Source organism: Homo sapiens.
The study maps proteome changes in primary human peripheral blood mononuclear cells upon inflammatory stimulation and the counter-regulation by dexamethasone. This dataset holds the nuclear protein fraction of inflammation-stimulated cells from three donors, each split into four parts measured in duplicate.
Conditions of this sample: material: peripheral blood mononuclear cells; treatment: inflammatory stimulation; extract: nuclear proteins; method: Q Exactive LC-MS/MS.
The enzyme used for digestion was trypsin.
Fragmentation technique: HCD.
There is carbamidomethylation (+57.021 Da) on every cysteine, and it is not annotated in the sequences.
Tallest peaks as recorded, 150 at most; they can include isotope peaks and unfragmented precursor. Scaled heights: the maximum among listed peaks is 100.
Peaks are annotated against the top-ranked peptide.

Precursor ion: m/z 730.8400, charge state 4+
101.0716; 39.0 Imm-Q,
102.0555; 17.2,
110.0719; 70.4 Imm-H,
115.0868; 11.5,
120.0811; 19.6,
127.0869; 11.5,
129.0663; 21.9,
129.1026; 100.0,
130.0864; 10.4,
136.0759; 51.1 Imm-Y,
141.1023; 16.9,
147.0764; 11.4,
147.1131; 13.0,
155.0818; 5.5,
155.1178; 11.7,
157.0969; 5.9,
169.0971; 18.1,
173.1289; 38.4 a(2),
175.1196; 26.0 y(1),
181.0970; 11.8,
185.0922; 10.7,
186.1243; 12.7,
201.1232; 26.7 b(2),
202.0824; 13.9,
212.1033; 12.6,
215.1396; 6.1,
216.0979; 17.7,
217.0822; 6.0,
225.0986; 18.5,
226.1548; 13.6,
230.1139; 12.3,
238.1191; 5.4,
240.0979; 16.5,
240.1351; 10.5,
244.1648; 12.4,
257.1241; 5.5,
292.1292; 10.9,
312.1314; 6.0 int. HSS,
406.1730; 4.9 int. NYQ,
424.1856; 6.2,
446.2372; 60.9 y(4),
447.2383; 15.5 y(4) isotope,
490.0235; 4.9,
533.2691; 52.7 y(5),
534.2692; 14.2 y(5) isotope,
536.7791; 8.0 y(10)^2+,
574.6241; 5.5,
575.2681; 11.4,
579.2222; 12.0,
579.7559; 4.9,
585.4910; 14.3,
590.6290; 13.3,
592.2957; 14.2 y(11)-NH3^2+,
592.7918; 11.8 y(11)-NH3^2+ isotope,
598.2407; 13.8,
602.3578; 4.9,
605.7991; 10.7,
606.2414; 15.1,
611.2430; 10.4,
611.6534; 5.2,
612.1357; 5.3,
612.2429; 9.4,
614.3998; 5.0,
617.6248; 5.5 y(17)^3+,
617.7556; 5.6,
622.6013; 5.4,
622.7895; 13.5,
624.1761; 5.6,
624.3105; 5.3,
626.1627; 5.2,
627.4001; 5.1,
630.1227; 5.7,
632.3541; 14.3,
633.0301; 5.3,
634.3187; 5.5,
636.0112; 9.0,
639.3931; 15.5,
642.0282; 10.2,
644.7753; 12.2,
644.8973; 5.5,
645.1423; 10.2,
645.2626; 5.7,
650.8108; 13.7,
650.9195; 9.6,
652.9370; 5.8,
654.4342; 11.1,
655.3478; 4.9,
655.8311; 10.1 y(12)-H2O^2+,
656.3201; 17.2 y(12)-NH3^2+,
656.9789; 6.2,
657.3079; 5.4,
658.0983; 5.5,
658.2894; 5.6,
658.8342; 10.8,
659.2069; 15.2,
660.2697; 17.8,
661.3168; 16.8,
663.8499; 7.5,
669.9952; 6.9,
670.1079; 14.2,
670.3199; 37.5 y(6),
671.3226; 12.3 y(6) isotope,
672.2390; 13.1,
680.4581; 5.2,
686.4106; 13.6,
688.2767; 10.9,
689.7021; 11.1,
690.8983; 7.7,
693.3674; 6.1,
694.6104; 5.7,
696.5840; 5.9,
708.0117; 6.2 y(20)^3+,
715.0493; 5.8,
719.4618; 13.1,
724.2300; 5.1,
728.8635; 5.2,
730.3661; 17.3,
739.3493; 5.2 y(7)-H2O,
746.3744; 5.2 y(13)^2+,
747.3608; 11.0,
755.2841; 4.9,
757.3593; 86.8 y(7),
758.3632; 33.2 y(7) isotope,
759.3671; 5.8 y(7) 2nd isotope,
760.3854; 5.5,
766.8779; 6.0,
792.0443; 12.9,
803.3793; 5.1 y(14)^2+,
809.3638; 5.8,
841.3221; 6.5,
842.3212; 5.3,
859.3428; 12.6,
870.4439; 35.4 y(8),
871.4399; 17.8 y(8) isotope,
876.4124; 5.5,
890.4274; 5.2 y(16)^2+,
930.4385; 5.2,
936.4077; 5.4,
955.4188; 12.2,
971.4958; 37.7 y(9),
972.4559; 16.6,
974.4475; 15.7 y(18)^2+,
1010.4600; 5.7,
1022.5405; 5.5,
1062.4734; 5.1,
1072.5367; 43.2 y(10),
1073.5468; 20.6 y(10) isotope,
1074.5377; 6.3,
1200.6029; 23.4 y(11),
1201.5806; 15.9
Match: LSQNSMHSSPASSNYQQTTISHSPSSR at M+1
Probability: 0.90
Alternative assignments: none close
Mods: none; Chemical formula: C118H187N39O46S; Intensity explained: 42%; Backbone bonds with an ion: 16 of 26; From protein: Nipped-B-like protein (NIPBL, Q6KC79); Location: 128-154; Protein's organism: Homo sapiens; Precursor neutral mass: 2919.331 Da (M+1 peak); Order not fixed by the main ion series: L1-S2, Q3-H7, Y15-Q16, P24-S26